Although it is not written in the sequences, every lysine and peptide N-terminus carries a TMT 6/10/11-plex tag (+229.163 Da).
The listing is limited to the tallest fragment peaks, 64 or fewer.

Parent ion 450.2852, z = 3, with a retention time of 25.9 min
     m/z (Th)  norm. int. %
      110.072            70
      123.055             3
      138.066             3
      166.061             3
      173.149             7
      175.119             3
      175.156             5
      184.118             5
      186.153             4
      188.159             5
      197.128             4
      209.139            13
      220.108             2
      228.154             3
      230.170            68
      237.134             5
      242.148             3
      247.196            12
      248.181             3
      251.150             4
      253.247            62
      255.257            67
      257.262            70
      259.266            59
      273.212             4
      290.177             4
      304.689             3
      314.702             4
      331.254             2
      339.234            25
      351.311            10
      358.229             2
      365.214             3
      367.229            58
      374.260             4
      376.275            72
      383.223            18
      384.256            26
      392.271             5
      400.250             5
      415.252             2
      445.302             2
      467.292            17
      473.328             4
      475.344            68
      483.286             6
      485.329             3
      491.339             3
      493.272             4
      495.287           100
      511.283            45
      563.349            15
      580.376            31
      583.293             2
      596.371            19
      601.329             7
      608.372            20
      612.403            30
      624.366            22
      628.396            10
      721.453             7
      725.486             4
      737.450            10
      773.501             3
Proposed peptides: {"H[Oxidation]QIIHVK": "45%", "HQIIH[Oxidation]VK": "10%", "anything else": "45%"}
The site of the modification is ambiguous.
Fragment matches (best match):
| m/z | ion |
|---|---|
| 376.275 | y1 |
| 475.344 | y2 |
| 612.403 | y3 |
| 725.486 | y4 |
| 383.223 | b1 |
| 511.283 | b2 |
| 624.366 | b3 |
| 737.450 | b4 |
| 493.272 | b2-H2O |
| 483.286 | a2 |
| 596.371 | a3 |
| 110.072 | immonium H |
| 230.170 | tag ion |

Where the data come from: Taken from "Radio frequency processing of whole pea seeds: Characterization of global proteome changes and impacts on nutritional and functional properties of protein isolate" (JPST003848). Material from Lathyrus oleraceus subsp. oleraceus was analysed. Yellow pea seeds were treated with radio frequency processing and the protein isolate was analysed by TMT-labelled global proteomics. Runs are fractions of two TMT plexes; the mixed conditions are labelled within each run. Conditions of this sample: material: seed protein isolate. Protease for the digest: trypsin. What were the spectra measured on? Q Exactive.